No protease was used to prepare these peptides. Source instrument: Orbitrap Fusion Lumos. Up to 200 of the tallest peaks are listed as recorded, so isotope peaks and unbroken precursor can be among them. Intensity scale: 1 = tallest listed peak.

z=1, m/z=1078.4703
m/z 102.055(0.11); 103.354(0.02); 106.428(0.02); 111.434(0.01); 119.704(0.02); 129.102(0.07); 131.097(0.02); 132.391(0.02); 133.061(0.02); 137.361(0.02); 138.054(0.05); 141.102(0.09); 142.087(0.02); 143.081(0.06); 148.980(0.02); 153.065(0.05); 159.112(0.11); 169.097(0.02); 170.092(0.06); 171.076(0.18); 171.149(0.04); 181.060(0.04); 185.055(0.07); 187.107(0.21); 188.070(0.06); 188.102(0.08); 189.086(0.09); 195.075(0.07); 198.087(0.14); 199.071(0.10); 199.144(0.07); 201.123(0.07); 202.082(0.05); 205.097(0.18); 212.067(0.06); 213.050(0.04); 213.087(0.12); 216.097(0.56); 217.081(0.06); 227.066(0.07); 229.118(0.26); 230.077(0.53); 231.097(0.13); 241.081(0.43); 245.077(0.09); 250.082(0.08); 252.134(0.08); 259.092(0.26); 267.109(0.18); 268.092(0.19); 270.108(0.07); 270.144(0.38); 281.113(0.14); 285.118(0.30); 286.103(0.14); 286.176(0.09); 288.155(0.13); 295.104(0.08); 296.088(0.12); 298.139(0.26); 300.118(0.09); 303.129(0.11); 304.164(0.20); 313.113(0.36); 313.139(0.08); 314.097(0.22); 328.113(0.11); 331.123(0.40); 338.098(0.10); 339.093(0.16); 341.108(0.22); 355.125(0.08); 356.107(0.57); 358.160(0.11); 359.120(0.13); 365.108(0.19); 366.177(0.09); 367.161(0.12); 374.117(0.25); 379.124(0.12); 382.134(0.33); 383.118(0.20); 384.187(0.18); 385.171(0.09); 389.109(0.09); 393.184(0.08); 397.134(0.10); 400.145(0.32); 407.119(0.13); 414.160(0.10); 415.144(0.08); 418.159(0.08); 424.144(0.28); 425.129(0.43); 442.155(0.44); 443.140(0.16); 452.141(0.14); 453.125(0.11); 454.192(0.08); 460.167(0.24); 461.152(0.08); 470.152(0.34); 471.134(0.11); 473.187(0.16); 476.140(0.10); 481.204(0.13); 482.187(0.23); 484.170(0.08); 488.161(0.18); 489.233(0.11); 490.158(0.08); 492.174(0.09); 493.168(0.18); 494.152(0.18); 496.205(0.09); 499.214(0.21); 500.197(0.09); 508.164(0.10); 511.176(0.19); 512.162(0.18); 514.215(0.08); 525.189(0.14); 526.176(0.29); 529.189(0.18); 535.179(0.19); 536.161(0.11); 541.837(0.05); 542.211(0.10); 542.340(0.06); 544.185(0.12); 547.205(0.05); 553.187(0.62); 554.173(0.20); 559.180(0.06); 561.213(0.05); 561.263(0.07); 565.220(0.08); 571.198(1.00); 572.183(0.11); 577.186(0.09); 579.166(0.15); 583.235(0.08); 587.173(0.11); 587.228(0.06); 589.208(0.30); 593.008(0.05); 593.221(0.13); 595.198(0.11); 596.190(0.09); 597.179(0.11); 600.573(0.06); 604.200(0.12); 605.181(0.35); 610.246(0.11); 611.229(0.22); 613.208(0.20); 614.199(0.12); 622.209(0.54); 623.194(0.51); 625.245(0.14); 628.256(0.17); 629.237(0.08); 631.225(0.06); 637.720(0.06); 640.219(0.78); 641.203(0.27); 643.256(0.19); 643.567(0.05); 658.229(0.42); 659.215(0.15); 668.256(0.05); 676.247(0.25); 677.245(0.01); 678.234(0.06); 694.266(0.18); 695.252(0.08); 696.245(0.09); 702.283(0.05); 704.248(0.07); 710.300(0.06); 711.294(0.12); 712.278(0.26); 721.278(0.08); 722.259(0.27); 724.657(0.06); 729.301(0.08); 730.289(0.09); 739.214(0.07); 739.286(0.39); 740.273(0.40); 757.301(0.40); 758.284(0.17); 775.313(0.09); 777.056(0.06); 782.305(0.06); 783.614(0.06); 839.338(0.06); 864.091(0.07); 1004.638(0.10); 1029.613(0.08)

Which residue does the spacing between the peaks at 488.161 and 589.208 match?
The separation is 101.047, consistent with threonine (T) at residue mass 101.048.

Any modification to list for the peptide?
Negative.

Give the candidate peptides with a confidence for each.
1. EEDNTSVVW 0.99

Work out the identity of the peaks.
{"102.06": "a1", "205.10": "y1", "231.10": "a2", "259.09": "b2", "304.16": "y2", "374.12": "b3", "460.17": "a4", "470.15": "b4-H2O", "471.13": "b4-NH3", "488.16": "b4", "561.21": "a5", "571.20": "b5-H2O", "572.18": "b5-NH3", "589.21": "b5", "658.23": "b6-H2O", "659.22": "b6-NH3", "757.30": "b7-H2O", "758.28": "b7-NH3", "775.31": "b7"}

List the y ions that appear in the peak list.
y1 and y2.

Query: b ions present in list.
b2, b3, b4, b5 and b7.

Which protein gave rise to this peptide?
Cytochrome c oxidase subunit 5B, mitochondrial (COX5B, P10606), residues 94 to 102.